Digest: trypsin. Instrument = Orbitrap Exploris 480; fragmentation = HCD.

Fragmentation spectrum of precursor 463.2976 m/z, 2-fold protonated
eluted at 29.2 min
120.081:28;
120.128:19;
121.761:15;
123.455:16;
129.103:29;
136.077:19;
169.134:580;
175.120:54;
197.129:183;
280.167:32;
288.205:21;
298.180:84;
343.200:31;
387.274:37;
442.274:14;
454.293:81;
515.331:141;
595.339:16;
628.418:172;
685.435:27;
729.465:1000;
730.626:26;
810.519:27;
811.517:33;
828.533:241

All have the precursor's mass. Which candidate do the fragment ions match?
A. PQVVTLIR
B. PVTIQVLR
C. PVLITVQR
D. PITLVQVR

(B)

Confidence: 0.99
Annotated peaks: 169.134 a(2)+, 175.120 y(1)+, 197.129 b(2)+, 280.167 b(3)-H2O+, 288.205 y(2)+, 298.180 b(3)+, 343.200 internal-TIQ, 387.274 y(3)+, 454.293 prec-H2O++, 515.331 y(4)+, 628.418 y(5)+, 729.465 y(6)+, 810.519 y(7)-H2O+, 811.517 y(7)-NH3+, 828.533 y(7)+